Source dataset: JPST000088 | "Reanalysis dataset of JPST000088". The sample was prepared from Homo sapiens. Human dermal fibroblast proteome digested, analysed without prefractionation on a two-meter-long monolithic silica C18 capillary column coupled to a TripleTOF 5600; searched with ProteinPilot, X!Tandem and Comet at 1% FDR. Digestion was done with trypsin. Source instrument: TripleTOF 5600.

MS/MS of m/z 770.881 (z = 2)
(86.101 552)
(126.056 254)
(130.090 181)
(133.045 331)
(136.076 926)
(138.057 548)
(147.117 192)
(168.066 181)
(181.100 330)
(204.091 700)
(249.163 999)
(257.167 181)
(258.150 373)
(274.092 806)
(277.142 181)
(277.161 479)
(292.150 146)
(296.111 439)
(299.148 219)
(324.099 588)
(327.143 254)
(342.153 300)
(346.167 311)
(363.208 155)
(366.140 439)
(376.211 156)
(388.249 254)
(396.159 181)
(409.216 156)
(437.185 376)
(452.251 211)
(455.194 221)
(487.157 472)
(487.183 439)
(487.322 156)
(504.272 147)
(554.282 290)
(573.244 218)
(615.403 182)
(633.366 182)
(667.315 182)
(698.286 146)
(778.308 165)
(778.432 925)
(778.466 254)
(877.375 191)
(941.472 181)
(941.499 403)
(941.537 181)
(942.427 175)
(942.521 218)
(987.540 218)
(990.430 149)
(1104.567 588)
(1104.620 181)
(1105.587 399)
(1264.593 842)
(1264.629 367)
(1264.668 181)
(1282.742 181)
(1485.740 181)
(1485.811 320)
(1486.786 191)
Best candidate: LYC[Carbamidomethyl]YYYQVLQK (99%)
Protein match: Protein O-glucosyltransferase 3 (POGLUT3, Q7Z4H8); Protein's organism: Homo sapiens; Neutral mass: 1539.747 Da
Ion assignments: 388.25: y(3), 487.32: y(4), 778.43: y(6), 941.50: y(7), 1104.57: y(8), 1264.59: y(9), 437.19: b(3), 249.16: a(2), 136.08: imm. Y